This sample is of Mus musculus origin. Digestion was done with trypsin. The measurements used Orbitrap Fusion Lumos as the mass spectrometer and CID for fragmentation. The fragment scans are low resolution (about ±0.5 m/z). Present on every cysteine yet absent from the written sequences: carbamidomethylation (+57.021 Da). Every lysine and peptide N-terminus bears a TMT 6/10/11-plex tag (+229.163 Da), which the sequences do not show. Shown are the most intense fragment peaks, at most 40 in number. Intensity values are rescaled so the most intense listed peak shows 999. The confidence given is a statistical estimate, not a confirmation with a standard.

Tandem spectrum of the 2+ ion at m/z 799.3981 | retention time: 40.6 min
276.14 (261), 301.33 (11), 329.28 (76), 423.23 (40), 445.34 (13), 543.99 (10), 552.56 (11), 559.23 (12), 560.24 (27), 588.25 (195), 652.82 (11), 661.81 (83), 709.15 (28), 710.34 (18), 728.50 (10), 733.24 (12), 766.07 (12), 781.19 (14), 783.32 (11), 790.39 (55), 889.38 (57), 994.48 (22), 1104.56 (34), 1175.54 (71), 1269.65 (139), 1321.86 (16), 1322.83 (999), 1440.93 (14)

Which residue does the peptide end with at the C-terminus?
C, cysteine.

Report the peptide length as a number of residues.
13 residues.

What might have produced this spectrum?
VPGSYGVSQAFPC 99%

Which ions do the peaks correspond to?
1322.83: b11; 276.14: y2; 1269.65: y12; 329.28: b1; 1175.54: b10; 889.38: b7; 423.23: y3; 1104.56: b9; 709.15: y6

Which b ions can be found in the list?
b1, b7, b9, b10 and b11.